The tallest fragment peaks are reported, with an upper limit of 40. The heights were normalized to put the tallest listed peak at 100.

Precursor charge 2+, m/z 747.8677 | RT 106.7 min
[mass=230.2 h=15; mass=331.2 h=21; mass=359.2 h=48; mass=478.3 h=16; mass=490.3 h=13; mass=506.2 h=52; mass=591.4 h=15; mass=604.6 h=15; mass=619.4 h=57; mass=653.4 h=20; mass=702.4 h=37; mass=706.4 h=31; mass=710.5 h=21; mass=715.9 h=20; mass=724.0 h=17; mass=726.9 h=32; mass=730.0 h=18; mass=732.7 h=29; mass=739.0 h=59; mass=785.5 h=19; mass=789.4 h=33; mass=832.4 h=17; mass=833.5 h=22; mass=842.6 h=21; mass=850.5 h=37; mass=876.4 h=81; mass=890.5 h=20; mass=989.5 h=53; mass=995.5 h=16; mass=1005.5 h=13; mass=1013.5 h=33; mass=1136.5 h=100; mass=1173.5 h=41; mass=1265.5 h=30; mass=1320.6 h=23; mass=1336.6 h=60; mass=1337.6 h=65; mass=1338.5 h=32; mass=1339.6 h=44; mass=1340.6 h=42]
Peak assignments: y6 (789.4) | y7 +S (876.4) | y8 +L (989.5) | y9 +F (1136.5) | b1 +(tmt)-E (359.2) | b2 +F (506.2) | b3 +L (619.4) | b4 +S (706.4) | b6 +GS (850.5) | b7 +Y (1013.5) | b8 +C(cam) (1173.5) | b9 +F (1320.6) | b6-H2O (832.4) | b6-NH3 (833.5) | b7-H2O (995.5) | a1 (331.2) | a2 (478.3) | a3 (591.4) | p-H2O^2+ (739.0)
Interpretation: (tmt)-EFLSGSYC(cam)FR, very high, 99%
Modified residues: a TMT 6/10/11-plex tag on the N-terminus and carbamidomethylation on C8; Chemical formula: C65[13C]4H100N15[15N]O19S; Matched intensity: 56%; Cleavages seen: 8 of 9; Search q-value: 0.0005; Organism: Homo sapiens; Measured neutral mass: 1493.721 Da; Order not shown by the fragments: G5-S6

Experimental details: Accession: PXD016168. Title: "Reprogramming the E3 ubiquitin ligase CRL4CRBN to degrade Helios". Origin (species): Homo sapiens. Sample conditions: run type: fraction series; strain: Jurkat; material: cells; health: T-cell acute lymphoblastic leukemia cell line; time: 4 hours; tmt channels: vehicle (DMSO) x3, ALV1 1 µM, ALV2 1 µM; fraction: 2. Peptides were produced with trypsin as the protease. Instrument and fragmentation method: Orbitrap Fusion Lumos, CID. The fragment scans are low resolution (about ±0.5 m/z).